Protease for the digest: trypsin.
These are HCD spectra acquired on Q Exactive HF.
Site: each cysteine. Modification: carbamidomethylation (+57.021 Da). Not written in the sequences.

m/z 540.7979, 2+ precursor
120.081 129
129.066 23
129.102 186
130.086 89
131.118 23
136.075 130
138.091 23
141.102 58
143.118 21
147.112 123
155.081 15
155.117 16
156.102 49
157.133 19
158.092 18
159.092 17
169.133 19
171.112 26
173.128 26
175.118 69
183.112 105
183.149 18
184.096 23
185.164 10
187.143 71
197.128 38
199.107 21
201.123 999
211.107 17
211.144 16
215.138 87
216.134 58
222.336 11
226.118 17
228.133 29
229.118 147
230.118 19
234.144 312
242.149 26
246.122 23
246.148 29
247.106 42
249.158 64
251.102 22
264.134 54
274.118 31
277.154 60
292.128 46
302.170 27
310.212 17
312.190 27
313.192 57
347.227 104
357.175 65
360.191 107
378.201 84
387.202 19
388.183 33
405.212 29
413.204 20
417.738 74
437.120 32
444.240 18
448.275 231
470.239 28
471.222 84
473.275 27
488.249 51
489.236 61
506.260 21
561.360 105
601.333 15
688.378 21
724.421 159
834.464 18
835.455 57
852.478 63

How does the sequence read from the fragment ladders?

The precursor m/z of 540.7979 at charge 2+ translates to a neutral mass of 1079.581 Da.

We read the y series from the C-terminus, starting from water plus a proton (19.018):
y1 147.112: +128.094 = K
y2 234.144: +87.032 = S
y3 347.227: +113.083 = L/I
y4 448.275: +101.048 = T
y5 561.360: +113.085 = L/I
y6 724.421: +163.061 = Y
y7 852.478: +128.057 = Q
Remaining mass between the last y ion and MH+: 228.11 = a gap that could be D + L/I, or E + V, or M + P

b ions read from the N-terminal end; the starting point is a proton (1.007):
b2 229.118: +228.111 = a gap that could be D + L/I, or E + V, or M + P
b3 357.175: +128.057 = Q

That gives [228.111 Da]QYLTLSK; these steps do not settle the rest. L stands for leucine or isoleucine, which have the same mass.

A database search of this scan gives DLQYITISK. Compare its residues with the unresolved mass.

228.111 Da is DL, whose residues add up to 228.111.
Whole peptide: calculated 1079.586 Da, measured 1079.581.

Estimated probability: 99%
Peak assignments: 147.112 [y1], 234.144 [y2], 347.227 [y3], 448.275 [y4], 561.360 [y5], 724.421 [y6], 852.478 [y7], 229.118 [b2], 357.175 [b3], 129.102 [y1-H2O], 130.086 [y1-NH3], 216.134 [y2-H2O], 834.464 [y7-H2O], 835.455 [y7-NH3], 417.738 [y7-H2O++], 211.107 [b2-H2O], 201.123 [a2], 187.143 [internal-IT-CO], 197.128 [internal-IT-H2O], 215.138 [internal-IT], 242.149 [internal-LQ], 249.158 [internal-YI-CO], 264.134 [internal-QY-CO], 277.154 [internal-YI], 292.128 [internal-QY], 302.170 [internal-TIS], 360.191 [internal-YIT-H2O], 378.201 [internal-YIT], 405.212 [internal-LQY], 506.260 [internal-QYIT], 136.075 [Y immonium]